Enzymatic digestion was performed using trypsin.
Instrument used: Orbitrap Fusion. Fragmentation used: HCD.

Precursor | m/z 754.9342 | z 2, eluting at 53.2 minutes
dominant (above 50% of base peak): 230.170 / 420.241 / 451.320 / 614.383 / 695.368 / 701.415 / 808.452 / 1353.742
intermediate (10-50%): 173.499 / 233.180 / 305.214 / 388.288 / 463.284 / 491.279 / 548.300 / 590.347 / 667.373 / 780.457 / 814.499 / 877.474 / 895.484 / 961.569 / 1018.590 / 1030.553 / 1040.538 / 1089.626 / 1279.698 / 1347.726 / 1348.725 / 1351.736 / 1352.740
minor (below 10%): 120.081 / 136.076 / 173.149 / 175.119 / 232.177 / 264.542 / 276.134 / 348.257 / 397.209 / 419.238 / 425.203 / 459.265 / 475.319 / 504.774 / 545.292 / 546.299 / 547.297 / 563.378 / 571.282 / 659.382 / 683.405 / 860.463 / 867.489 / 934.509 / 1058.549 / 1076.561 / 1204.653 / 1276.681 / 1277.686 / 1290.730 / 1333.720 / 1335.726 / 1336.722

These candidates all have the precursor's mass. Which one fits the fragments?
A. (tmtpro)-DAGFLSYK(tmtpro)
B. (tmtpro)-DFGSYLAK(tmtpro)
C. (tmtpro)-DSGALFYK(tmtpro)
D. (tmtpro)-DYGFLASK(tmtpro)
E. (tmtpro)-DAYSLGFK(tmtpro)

A, (tmtpro)-DAGFLSYK(tmtpro). Matched b and y ions stand at 14 for A, 4 for B, 6 for C, 4 for D and 6 for E.

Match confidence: 99%
Fragment matches: 420.241 b1, 695.368 b4, 701.415 y3, 451.320 y1, 808.452 b5, 614.383 y2, 548.300 b3, 895.484 b6, 1089.626 y7, 305.214 cleaved tag, 667.373 a4, 814.499 y4, 491.279 b2, 877.474 b6-H2O, 1018.590 y6, 1040.538 b7-H2O, 780.457 a5, 961.569 y5, 463.284 a2, 1030.553 a7, 1058.549 b7, 867.489 a6, 276.134 int. AGF, 136.076 imm Y, 683.405 y3-H2O, 120.081 imm F